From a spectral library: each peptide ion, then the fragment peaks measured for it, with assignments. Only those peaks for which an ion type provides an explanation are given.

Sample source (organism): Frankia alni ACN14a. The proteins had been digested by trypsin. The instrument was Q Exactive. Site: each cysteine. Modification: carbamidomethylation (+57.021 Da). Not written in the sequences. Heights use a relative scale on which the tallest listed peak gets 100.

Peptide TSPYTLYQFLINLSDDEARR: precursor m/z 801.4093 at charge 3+
175.119	18	y1
189.087	11	b2
201.124	4	LS internal
228.134	4	IN internal
233.129	55	PY-CO internal
261.123	26	PY internal
265.118	4	YT internal
268.129	4	b3-H2O
292.129	5	YQ internal
323.667	5	y5(2+)
344.160	17	PYT-H2O internal
362.171	23	PYT internal
402.260	4	y3
475.255	5	PYTL internal
531.301	15	y4
538.261	4	y9(2+)
594.802	5	y10(2+)
628.316	4	y5-H2O
629.304	4	y5-NH3
638.322	4	PYTLY internal
646.329	17	y5
651.340	8	y11(2+)
724.879	19	y12(2+)
738.712	6	y18(3+)
779.900	4	y13-H2O(2+)
780.398	12	y13-NH3(2+)
788.908	25	y13(2+)
831.353	4	y7-NH3
861.930	4	y14-NH3(2+)
870.440	78	y14(2+)
926.983	42	y15(2+)
969.001	6	y16-NH3(2+)
977.508	100	y16(2+)
1050.030	6	y17-H2O(2+)
1058.497	8	y9-NH3
1059.038	45	y17(2+)
1107.571	43	y18(2+)
1171.577	5	y10-NH3
1284.665	5	y11-NH3
Confidence: 90%

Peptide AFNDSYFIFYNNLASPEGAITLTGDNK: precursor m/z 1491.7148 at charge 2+
219.113	5	b2
261.156	22	y2
377.145	7	FND internal
380.160	5	SYF-H2O internal
398.171	10	SYF internal
433.204	26	y4
448.183	12	b4
468.245	7	PEGAI internal
534.253	46	y5
647.338	25	y6
680.267	9	b6-H2O
681.255	10	b6-NH3
698.277	10	b6
748.384	61	y7
827.336	8	b7-H2O
828.321	15	b7-NH3
845.345	15	b7
861.469	22	y8
932.506	8	y9
940.420	5	b8-H2O
941.404	9	b8-NH3
958.431	11	b8
989.528	30	y10
1105.501	6	b9
1118.571	5	y11
1197.614	9	y12-H2O
1198.605	10	y12-NH3
1215.622	100	y12
1284.642	6	y13-H2O
1302.656	63	y13
1373.693	41	y14
1486.777	13	y15
1600.819	13	y16
1697.836	5	y17-NH3
1714.864	20	y17
1860.904	5	y18-NH3
1877.937	20	y18
2007.980	6	y19-NH3
2024.986	26	y19
2138.078	7	y20
Confidence: 99%